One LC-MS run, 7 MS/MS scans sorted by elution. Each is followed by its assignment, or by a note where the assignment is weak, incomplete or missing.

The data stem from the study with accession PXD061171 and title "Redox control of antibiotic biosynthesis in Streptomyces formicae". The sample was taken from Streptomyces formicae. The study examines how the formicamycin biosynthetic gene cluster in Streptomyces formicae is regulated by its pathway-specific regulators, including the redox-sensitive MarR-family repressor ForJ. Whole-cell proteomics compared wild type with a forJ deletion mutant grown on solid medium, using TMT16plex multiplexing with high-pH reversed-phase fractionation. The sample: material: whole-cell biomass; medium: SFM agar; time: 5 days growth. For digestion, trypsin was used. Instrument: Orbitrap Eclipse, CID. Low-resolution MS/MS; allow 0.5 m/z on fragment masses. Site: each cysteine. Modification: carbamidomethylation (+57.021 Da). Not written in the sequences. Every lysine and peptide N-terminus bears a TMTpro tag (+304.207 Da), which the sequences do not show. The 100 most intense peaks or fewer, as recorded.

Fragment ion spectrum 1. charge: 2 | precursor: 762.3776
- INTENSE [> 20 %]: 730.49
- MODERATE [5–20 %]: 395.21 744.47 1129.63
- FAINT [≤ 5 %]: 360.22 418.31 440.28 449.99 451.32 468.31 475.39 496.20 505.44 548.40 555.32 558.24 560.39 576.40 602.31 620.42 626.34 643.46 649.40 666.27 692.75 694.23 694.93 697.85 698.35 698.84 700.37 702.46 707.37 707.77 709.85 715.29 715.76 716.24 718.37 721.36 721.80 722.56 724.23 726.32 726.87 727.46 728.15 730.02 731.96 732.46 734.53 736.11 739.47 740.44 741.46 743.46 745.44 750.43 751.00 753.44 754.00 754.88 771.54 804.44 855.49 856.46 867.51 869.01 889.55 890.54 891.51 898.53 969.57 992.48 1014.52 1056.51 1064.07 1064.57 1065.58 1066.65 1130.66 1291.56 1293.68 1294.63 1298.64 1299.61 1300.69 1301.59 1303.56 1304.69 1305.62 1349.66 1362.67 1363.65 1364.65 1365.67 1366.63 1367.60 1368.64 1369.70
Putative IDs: {"YSAIQM[Oxidation]DGYR": "low, 60%"}
Fragment ions: 395.21 [y3]; 1129.63 [b7]; 753.44 [precursor-18(2+)]; 1130.66 [b7+i]

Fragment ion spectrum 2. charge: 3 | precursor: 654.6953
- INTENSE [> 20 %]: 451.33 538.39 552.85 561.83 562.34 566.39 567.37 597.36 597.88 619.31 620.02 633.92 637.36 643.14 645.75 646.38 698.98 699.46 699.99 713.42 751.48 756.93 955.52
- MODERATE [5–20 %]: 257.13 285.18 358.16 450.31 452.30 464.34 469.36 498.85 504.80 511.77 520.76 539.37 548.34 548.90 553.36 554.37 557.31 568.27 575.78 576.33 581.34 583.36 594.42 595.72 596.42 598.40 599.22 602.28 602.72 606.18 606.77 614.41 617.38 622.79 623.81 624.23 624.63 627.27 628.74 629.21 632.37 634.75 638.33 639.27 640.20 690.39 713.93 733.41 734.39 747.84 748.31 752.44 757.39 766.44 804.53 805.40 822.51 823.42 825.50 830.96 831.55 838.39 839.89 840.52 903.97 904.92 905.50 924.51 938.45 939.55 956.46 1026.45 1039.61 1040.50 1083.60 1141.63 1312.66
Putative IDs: {"YEIDLTTANADK": "high, 99%"}
Fragment ions: 451.33 [y1]; 566.39 [y2]; 637.36 [y3]; 751.48 [y4]; 822.51 [y5]; 597.36 [b2]; 825.50 [b4]; 938.45 [b5]; 1039.61 [b6]; 698.98 [b10(2+)]; 548.34 [y2-18]; 733.41 [y4-18]; 734.39 [y4-17]; 804.53 [y5-18]; 905.50 [y6-18]; 561.83 [b7-18(2+)]; 452.30 [y1+i]; 567.37 [y2+i]; 638.33 [y3+i]; 752.44 [y4+i]

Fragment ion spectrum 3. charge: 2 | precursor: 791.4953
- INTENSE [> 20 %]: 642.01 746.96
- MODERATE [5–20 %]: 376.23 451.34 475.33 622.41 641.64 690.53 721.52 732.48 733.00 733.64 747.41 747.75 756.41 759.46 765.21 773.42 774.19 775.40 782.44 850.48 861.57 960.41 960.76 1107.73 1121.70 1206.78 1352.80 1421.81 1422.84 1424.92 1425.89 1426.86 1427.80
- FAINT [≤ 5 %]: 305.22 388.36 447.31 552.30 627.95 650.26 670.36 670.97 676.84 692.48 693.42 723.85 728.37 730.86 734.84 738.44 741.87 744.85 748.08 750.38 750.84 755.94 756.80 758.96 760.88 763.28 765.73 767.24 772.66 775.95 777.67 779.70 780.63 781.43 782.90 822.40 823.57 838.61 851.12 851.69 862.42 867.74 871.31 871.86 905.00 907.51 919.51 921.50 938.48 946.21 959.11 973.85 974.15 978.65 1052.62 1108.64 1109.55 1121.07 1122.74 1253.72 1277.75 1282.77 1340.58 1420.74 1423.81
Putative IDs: {"AVFVEKPLA": "high, 99%"}
Fragment ions: 732.48 [y4]; 861.57 [y5]; 1107.73 [y7]; 1206.78 [y8]; 376.23 [b1]; 475.33 [b2]; 622.41 [b3]; 721.52 [b4]; 850.48 [b5]; 1282.77 [b6]; 642.01 [b6(2+)]; 746.96 [b8(2+)]; 447.31 [a2]; 862.42 [y5+i]; 1108.64 [y7+i]

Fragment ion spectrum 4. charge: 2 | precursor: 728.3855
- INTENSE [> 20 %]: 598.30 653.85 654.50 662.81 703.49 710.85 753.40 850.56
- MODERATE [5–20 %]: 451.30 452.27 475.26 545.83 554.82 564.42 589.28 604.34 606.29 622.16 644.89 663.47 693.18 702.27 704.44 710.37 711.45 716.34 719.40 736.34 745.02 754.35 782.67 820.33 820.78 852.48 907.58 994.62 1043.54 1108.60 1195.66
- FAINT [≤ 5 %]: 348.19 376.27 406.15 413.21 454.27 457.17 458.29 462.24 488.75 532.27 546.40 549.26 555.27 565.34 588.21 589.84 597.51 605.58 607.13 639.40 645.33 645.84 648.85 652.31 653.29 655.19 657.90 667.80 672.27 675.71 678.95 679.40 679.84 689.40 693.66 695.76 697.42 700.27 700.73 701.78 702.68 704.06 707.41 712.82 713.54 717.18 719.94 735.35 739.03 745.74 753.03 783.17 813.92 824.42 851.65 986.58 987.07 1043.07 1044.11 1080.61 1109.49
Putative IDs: {"ADLVFGSNSEL": "high, 99%"}
Fragment ions: 348.19 [y3]; 462.24 [y4]; 549.26 [y5]; 606.29 [y6]; 753.40 [y7]; 852.48 [y8]; 376.27 [b1]; 604.34 [b3]; 703.49 [b4]; 850.56 [b5]; 907.58 [b6]; 994.62 [b7]; 1108.60 [b8]; 1195.66 [b9]; 532.27 [y5-17]; 589.28 [y6-17]; 735.35 [y7-18]; 736.34 [y7-17]; 719.40 [precursor-18(2+)]; 607.13 [y6+i]; 754.35 [y7+i]; 851.65 [b5+i]; 1109.49 [b8+i]

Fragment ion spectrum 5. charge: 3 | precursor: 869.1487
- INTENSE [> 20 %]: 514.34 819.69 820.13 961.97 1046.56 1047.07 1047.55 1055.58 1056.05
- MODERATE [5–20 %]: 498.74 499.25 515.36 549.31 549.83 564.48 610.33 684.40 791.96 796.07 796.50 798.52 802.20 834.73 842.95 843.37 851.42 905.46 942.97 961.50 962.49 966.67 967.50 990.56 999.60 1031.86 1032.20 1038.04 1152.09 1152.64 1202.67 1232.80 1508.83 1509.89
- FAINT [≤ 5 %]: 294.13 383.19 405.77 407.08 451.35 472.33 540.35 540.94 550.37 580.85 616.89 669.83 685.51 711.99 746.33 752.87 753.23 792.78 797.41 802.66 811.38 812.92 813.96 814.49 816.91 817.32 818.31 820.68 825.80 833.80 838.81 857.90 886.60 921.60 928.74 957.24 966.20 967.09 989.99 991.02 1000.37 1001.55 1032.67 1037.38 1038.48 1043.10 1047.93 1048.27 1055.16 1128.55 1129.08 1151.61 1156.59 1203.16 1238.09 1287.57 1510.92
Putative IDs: {"HAPTVWTPGSLNNEIGLPLTAL": "fairly high, 90%"}
Fragment ions: 514.34 [y5]; 684.40 [y7]; 1508.83 [y15]; 610.33 [b3]; 549.31 [b7(2+)]; 905.46 [b14(2+)]; 961.97 [b15(2+)]; 1046.56 [b17(2+)]; 1152.09 [b19(2+)]; 515.36 [y5+i]; 1509.89 [y15+i]

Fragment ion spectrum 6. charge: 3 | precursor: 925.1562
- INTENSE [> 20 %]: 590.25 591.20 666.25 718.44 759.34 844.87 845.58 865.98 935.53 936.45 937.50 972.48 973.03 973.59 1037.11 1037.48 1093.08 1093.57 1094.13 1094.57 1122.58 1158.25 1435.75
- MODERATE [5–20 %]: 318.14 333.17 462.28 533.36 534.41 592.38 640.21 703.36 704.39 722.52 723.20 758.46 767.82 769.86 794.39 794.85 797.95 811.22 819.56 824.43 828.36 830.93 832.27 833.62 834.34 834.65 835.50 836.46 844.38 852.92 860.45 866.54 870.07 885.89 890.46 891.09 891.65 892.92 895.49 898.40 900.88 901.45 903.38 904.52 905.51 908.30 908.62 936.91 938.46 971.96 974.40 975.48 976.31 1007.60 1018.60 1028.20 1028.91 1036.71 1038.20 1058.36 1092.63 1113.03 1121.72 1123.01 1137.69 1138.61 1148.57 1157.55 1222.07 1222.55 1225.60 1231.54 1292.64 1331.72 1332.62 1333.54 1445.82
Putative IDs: {"TVDDTVPQAVLNELAAEIGAESAR": "fairly high, 90%"}
Fragment ions: 333.17 [y3]; 462.28 [y4]; 533.36 [y5]; 590.25 [y6]; 703.36 [y7]; 832.27 [y8]; 903.38 [y9]; 836.46 [b5]; 935.53 [b6]; 1231.54 [b9]; 936.45 [b15(2+)]; 1092.63 [b18(2+)]

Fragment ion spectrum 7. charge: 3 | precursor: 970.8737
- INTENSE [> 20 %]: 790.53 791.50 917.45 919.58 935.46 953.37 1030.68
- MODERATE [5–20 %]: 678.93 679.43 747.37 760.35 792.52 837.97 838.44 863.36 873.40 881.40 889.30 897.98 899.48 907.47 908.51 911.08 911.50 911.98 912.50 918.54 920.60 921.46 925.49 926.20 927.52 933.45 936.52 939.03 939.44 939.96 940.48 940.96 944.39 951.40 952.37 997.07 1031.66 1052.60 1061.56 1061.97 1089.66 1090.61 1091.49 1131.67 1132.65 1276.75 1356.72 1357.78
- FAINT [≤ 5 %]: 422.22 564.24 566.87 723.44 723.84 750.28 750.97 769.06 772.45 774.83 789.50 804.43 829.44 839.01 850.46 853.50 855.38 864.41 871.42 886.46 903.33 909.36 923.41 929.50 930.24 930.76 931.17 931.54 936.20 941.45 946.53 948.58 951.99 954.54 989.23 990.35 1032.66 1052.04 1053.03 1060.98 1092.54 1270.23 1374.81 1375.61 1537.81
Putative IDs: {"LAWELLTGSVADGGFGLEPEKL": "fairly high, 90%"}
Fragment ions: 790.53 [y4]; 919.58 [y5]; 1089.66 [y7]; 769.06 [y12(2+)]; 804.43 [b4]; 917.45 [b5]; 1030.68 [b6]; 1131.67 [b7]; 1374.81 [b10]; 723.44 [b11(2+)]; 838.44 [b14(2+)]; 911.98 [b15(2+)]; 940.48 [b16(2+)]; 1061.56 [b18(2+)]; 1276.75 [y9-17]; 1356.72 [b10-18]; 791.50 [y4+i]; 918.54 [b5+i]; 920.60 [y5+i]; 1031.66 [b6+i]; 1090.61 [y7+i]; 1357.78 [b10-18+i]